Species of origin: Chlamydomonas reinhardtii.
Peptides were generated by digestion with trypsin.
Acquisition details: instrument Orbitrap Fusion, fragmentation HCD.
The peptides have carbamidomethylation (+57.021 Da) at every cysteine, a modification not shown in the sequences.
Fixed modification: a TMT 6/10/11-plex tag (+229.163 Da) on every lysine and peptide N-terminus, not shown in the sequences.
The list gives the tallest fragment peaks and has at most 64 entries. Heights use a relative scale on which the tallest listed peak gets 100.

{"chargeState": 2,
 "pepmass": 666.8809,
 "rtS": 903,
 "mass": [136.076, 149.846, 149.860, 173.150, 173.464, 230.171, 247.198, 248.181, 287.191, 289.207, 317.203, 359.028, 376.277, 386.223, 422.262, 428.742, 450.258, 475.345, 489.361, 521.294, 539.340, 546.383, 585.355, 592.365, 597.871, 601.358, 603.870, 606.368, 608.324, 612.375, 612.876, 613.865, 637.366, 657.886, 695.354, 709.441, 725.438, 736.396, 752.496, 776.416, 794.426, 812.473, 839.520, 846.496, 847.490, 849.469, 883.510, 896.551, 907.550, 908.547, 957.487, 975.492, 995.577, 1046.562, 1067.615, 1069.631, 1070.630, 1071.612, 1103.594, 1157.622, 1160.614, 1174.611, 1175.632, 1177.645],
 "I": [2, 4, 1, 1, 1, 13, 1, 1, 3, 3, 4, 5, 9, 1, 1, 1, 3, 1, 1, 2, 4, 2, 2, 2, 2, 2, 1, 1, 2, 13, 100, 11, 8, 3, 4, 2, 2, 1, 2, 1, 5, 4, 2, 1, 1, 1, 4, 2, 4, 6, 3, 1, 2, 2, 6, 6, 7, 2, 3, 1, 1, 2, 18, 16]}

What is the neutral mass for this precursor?
1331.747 Da, where the mass equals 2 times (m/z − 1.00728).

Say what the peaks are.
376.277	y(1)
539.340	y(2)
725.438	y(4)
812.473	y(5)
883.510	y(6)
1046.562	y(7)
287.191	b(1)
450.258	b(2)
521.294	b(3)
608.324	b(4)
695.354	b(5)
794.426	b(6)
957.487	b(7)
776.416	b(6)-H2O
422.262	a(2)
657.886	precursor-H2O++
136.076	immonium Y
230.171	whole tag

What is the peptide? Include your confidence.
GYASSVYK
Chance of being right: 0.99

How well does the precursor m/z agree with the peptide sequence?
The m/z calculates to 666.8818, so the error is -1.4 ppm.

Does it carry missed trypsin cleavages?
No missed sites.

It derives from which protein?
Protein kinase domain-containing protein (CHLRE_09g403650v5, A0A2K3DCM3), residues 788 to 795 (shared; other genes: 1).